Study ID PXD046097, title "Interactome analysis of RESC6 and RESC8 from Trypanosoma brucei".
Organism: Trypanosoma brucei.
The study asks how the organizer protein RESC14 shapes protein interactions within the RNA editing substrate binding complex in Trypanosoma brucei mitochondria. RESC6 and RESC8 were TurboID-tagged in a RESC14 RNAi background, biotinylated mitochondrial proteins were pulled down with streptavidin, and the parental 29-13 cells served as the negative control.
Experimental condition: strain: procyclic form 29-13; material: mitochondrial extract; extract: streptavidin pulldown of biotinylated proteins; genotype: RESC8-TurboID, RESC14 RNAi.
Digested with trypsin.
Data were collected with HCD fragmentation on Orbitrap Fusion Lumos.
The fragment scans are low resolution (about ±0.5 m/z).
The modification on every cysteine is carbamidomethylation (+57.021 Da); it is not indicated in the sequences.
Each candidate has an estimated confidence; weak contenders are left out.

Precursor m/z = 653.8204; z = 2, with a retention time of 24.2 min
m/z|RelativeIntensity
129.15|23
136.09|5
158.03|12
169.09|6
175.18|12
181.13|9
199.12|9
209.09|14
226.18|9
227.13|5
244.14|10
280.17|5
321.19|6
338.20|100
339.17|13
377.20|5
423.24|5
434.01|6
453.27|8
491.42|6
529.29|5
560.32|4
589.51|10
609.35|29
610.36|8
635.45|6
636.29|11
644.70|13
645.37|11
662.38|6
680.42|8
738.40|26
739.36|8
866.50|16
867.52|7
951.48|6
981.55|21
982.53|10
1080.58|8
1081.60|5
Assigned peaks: 136.09 [imm(Y)], 175.18 [y1], 199.12 [a2], 209.09 [b2-H2O], 227.13 [b2], 321.19 [y2-NH3], 338.20 [y2], 423.24 [b4-H2O], 434.01 [y7++], 453.27 [y3], 491.42 [y8++], 589.51 [y10++], 609.35 [y5], 610.36 [y5 iso1], 644.70 [parent-H2O++], 680.42 [b6-H2O], 738.40 [y6], 739.36 [y6 iso1], 866.50 [y7], 867.52 [y7 iso1], 951.48 [b9-H2O], 981.55 [y8], 982.53 [y8 iso1], 1080.58 [y9], 1081.60 [y9 iso1]
Ranked matches:
* EPVDKEGVDYR - 0.99
Modifications: none
Elemental formula: C56H87N15O21
Monoisotopic mass: 1305.6201 Da
Error: +4.7 ppm
Share of listed intensity explained: 72%
Bond coverage: 9 of 10
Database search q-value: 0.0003
Species: Trypanosoma brucei
Order taken from the database: G7-V8